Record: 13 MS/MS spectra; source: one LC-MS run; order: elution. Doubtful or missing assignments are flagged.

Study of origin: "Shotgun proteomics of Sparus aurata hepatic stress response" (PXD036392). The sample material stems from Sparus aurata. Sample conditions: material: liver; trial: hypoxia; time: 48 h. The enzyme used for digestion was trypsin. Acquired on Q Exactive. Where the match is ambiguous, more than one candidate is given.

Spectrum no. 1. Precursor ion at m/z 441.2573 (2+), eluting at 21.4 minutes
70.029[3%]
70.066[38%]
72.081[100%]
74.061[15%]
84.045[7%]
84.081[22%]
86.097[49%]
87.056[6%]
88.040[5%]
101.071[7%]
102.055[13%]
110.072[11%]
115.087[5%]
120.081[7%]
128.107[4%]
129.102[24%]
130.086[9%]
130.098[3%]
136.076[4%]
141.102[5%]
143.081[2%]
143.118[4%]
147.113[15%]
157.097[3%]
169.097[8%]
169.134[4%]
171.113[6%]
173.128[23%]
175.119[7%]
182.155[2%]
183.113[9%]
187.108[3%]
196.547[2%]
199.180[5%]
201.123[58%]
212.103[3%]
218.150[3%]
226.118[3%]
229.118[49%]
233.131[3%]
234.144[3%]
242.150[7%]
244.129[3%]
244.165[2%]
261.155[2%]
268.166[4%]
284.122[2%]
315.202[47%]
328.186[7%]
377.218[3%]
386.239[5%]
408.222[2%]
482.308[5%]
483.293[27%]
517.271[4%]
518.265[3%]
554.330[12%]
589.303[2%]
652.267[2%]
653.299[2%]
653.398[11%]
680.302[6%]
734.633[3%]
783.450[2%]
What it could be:
1. VEVAPAPAK: 99%
Labelled peaks: 72.081 -> V immonium; 201.123 -> a2; 229.118 -> b2; 315.202 -> y3; 70.066 -> P immonium; 483.293 -> y5; 129.102 -> y1-H2O; 84.081 -> K-NH3 immonium; 147.113 -> y1; 102.055 -> E immonium; 554.330 -> y6; 653.398 -> y7; 130.086 -> y1-NH3; 169.097 -> internal-AP; 328.186 -> b3; 84.045 -> E-H2O immonium; 242.150 -> y5 2+; 171.113 -> internal-VA; 386.239 -> y4; 141.102 -> internal-AP-CO; 268.166 -> internal-VAP; 143.118 -> internal-VA-CO; 218.150 -> y2

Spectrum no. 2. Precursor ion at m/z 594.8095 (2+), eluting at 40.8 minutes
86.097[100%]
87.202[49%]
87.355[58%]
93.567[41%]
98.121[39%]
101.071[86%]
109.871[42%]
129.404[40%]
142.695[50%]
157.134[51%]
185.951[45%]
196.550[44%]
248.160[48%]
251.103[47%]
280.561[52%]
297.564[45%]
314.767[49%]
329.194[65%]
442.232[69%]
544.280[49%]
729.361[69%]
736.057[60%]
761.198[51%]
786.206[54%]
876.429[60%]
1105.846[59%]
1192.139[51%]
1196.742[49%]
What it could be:
1. ALQFGQTNPGR: 90%
Labelled peaks: 86.097 -> L/I immonium; 101.071 -> Q immonium; 729.361 -> y7; 329.194 -> y3; 876.429 -> y8; 157.134 -> a2; 544.280 -> y5

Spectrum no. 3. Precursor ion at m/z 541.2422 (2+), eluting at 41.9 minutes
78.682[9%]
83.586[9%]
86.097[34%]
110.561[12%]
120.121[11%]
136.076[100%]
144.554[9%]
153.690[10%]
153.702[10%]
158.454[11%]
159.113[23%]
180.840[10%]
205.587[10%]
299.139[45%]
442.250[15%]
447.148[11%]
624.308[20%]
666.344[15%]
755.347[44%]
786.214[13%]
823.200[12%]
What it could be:
1. YYMGGAYTR: 90%
Labelled peaks: 136.076 -> Y immonium; 299.139 -> a2; 755.347 -> y7; 624.308 -> y6

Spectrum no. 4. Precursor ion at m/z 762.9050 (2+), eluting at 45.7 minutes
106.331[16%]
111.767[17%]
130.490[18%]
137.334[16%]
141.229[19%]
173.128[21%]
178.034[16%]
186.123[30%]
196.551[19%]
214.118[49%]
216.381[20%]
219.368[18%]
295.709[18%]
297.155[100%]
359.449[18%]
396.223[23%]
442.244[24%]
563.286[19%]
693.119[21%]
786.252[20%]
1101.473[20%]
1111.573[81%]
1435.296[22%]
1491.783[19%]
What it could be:
1. NVLSRHYTHLER: 60%
2. something unlisted: 40%
Labelled peaks: 1111.573 -> y8; 214.118 -> b2; 186.123 -> a2; 396.223 -> b4-H2O

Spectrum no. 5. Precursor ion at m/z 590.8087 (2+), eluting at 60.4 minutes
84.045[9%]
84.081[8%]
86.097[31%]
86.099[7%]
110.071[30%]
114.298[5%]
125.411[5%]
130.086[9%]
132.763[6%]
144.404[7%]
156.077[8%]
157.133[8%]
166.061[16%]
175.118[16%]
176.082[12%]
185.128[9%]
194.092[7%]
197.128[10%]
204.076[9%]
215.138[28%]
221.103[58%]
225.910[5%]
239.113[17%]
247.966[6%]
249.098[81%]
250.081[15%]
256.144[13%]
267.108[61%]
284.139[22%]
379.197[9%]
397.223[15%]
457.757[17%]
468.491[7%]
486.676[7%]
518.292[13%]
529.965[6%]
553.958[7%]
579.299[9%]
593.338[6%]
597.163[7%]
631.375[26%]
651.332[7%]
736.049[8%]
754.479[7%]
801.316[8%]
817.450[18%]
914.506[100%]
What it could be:
1. EHPWLLTER: 99%
Labelled peaks: 914.506 -> y7; 249.098 -> b2-H2O; 267.108 -> b2; 86.097 -> L/I immonium; 110.071 -> H immonium; 215.138 -> internal-LT; 631.375 -> y5; 284.139 -> internal-PW; 817.450 -> y6; 239.113 -> a2; 457.757 -> y7 2+; 175.118 -> y1; 397.223 -> internal-PWL; 256.144 -> internal-PW-CO; 518.292 -> y4; 197.128 -> internal-LT-H2O; 84.045 -> E-H2O immonium

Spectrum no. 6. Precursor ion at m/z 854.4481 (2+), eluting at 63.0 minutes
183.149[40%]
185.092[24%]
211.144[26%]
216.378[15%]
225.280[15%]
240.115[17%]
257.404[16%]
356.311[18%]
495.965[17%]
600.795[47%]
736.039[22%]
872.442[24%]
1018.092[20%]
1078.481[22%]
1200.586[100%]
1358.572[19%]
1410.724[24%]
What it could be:
1. SPLPLPGSSPSPATTGNK: 60%
2. something unlisted: 40%
Labelled peaks: 1200.586 -> y13; 600.795 -> y13 2+; 183.149 -> internal-PL-CO; 211.144 -> internal-PL; 872.442 -> y9; 185.092 -> b2; 1410.724 -> y15

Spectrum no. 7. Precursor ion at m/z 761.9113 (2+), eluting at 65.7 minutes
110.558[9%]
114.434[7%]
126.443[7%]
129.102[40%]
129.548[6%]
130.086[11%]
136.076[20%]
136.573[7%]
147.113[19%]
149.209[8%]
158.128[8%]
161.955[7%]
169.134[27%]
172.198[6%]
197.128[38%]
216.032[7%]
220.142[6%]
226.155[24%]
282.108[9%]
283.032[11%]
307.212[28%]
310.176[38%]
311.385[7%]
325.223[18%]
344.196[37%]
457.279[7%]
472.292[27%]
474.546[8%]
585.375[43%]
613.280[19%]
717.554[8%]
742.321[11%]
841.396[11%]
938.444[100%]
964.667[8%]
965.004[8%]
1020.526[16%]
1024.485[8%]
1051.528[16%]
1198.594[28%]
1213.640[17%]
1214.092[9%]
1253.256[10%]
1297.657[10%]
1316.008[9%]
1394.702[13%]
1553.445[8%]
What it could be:
1. KPVFLPVESTDYK: 99%
Labelled peaks: 938.444 -> y8; 585.375 -> b5; 129.102 -> y1-H2O; 310.176 -> y2; 197.128 -> internal-PV; 344.196 -> internal-PVF; 307.212 -> b3-H2O; 1198.594 -> y10; 169.134 -> internal-PV-CO; 472.292 -> b4; 226.155 -> b2; 136.076 -> Y immonium; 613.280 -> y5; 147.113 -> y1; 325.223 -> b3; 1213.640 -> b11; 1051.528 -> y9; 1394.702 -> y12; 742.321 -> y6; 841.396 -> y7; 130.086 -> y1-NH3; 1297.657 -> y11; 457.279 -> internal-PVFL

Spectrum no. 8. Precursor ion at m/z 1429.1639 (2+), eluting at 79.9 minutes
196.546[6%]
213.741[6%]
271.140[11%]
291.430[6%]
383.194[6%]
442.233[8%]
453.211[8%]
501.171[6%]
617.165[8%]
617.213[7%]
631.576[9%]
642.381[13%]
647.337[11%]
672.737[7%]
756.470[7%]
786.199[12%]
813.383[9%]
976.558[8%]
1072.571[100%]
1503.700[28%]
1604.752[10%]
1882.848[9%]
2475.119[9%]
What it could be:
1. GVNIGGAGSYVYDTPANNNASSTGVDSAAK: 60%
2. something unlisted: 40%
Labelled peaks: 1503.700 -> y16; 271.140 -> b3; 647.337 -> y7; 1604.752 -> y17; 1882.848 -> y19

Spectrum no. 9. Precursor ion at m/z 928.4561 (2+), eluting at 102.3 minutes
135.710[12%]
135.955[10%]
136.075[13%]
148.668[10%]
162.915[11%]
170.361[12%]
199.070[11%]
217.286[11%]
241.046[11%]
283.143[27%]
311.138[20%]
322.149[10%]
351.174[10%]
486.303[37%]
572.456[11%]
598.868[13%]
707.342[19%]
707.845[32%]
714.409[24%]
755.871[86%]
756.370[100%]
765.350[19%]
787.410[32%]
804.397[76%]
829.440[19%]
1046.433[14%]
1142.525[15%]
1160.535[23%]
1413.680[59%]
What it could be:
1. FTPPPGVSEDDLDLTPR: 90%
Labelled peaks: 756.370 -> y14 2+ isotope; 755.871 -> y14 2+; 804.397 -> y15 2+; 1413.680 -> y13; 486.303 -> y4; 714.409 -> y6; 1160.535 -> y10; 707.342 -> y13 2+; 829.440 -> y7; 1142.525 -> y10-H2O

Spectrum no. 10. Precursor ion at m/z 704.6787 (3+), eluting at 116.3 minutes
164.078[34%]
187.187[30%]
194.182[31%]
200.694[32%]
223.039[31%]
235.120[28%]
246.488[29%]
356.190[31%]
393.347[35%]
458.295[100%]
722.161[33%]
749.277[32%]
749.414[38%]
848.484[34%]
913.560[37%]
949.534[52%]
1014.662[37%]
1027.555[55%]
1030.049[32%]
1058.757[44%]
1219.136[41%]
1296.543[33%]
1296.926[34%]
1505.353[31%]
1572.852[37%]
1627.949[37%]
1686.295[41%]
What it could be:
1. MDSTANEVESVTVSGFPTLK: 90%
Labelled peaks: 458.295 -> y4; 949.534 -> y9; 749.414 -> y7; 848.484 -> y8; 749.277 -> b7

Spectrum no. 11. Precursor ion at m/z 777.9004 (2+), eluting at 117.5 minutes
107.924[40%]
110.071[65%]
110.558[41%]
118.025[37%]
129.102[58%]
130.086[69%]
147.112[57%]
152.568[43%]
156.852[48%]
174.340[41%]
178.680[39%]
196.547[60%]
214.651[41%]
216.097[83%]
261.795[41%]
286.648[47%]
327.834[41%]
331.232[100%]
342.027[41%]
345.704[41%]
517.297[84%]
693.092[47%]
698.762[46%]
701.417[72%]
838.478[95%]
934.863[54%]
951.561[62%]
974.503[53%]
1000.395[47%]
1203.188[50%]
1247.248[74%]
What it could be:
1. TNADMALHALADALK: 99%
Labelled peaks: 331.232 -> y3; 838.478 -> y8; 517.297 -> y5; 216.097 -> b2; 701.417 -> y7; 130.086 -> y1-NH3; 110.071 -> H immonium; 951.561 -> y9; 129.102 -> y1-H2O; 147.112 -> y1

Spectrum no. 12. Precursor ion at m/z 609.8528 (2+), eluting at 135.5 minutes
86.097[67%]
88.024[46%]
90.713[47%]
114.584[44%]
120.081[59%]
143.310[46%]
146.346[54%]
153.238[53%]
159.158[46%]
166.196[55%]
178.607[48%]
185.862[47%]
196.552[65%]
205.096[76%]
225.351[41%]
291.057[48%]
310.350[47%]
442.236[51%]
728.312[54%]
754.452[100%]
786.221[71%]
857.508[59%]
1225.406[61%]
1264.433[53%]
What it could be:
1. GFLFGPLLAQR: 60%
2. something unlisted: 40%
Labelled peaks: 754.452 -> y7; 205.096 -> b2; 86.097 -> L/I immonium; 120.081 -> F immonium

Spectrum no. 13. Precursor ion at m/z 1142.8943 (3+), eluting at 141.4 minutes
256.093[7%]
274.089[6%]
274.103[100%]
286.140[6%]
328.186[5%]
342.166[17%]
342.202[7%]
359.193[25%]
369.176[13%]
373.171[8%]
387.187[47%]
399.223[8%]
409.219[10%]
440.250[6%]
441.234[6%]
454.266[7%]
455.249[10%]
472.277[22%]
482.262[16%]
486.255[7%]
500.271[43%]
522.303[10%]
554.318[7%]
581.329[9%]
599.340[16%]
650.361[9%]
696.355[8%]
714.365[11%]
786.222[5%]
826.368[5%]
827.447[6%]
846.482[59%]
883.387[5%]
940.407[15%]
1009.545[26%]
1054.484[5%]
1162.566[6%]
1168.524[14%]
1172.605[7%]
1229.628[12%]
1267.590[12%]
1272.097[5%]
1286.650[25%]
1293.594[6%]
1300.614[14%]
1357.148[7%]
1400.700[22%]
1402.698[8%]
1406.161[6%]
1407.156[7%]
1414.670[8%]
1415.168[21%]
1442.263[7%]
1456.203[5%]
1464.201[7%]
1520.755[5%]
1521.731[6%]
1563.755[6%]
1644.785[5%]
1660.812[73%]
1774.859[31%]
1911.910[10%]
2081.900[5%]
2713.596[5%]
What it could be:
1. TGDLLVDLGSDQTSLHNPYNGGYYPVQLSFR: 99%
Labelled peaks: 274.103 -> b3; 1660.812 -> y14; 846.482 -> y7; 387.187 -> b4; 500.271 -> b5; 1774.859 -> y15; 1009.545 -> y8; 1286.650 -> y11; 359.193 -> a4; 1400.700 -> y12; 472.277 -> a5; 1415.168 -> y25 2+ isotope; 482.262 -> b5-H2O; 599.340 -> b6; 1300.614 -> y23 2+; 369.176 -> b4-H2O; 1229.628 -> y10; 714.365 -> b7; 409.219 -> y3; 522.303 -> y4; 1911.910 -> y16; 650.361 -> y5; 581.329 -> b6-H2O; 1414.670 -> y25 2+; 399.223 -> internal-GDLL; 696.355 -> b7-H2O; 373.171 -> internal-DLGS; 1464.201 -> y26 2+; 1172.605 -> y9; 342.202 -> internal-DLL; 256.093 -> b3-H2O; 1357.148 -> y24 2+; 827.447 -> b8; 1563.755 -> y13; 286.140 -> internal-GDL; 1162.566 -> y20-NH3 2+; 1406.161 -> y25-NH3 2+; 1520.755 -> y27 2+; 1272.097 -> y22 2+; 328.186 -> internal-LVD